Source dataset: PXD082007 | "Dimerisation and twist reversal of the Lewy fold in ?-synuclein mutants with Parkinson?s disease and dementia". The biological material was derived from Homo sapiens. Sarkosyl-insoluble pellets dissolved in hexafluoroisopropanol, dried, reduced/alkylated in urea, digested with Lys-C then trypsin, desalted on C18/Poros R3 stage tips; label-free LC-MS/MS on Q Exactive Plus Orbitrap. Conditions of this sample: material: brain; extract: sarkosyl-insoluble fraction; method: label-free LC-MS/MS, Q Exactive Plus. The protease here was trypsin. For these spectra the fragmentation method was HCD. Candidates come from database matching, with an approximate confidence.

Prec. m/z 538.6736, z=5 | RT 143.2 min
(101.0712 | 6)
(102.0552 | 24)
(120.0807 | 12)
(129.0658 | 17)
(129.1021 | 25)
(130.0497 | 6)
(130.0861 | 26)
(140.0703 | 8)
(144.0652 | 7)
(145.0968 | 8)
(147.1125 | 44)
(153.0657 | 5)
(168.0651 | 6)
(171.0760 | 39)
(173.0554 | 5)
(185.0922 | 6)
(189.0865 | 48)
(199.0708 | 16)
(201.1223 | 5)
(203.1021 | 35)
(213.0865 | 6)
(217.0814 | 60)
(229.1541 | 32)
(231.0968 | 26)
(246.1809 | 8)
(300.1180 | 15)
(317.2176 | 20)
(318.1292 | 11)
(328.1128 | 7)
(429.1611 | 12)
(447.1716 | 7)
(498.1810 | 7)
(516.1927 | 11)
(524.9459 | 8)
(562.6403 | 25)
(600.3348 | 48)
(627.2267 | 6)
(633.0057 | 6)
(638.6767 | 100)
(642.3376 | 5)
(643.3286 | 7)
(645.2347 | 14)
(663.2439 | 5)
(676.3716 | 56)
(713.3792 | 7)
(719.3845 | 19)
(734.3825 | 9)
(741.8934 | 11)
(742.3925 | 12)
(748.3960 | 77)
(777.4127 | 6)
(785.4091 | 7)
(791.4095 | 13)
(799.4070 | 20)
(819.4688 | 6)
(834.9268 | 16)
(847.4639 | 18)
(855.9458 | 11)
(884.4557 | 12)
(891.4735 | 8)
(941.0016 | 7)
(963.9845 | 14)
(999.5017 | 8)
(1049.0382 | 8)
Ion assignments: 147.1125 [y1]; 246.1809 [y2]; 317.2176 [y3]; 524.9459 [y14 3+]; 562.6403 [y15 3+]; 600.3348 [y16 3+]; 638.6767 [y17 3+]; 676.3716 [y18 3+]; 719.3845 [y19 3+]; 748.3960 [y20 3+]; 791.4095 [y21 3+]; 217.0814 [b2]; 318.1292 [b3]; 447.1716 [b4]; 663.2439 [b6]; 129.1021 [y1-H2O]; 130.0861 [y1-NH3]; 229.1541 [y2-NH3]; 199.0708 [b2-H2O]; 300.1180 [b3-H2O]; 429.1611 [b4-H2O]; 516.1927 [b5-H2O]; 645.2347 [b6-H2O]; 189.0865 [a2]; 101.0712 [int GA-CO]; 129.0658 [int GA]; 201.1223 [int IS]; 203.1021 [int TE-CO]; 213.0865 [int TE-H2O]; 231.0968 [int TE]; 102.0552 [immonium E]; 120.0807 [immonium F]
Top hit: TDTESELDLISRLSREHGAFDAVK
Probability: 0.99
Elemental formula: C114H185N33O42
Bond coverage: 12 of 23
From protein: C-1-tetrahydrofolate synthase, cytoplasmic (MTHFD1, P11586)
Residues: 761-784
Precursor neutral mass: 2688.332 Da
Order not shown by the fragments: T1-D2, S11-D21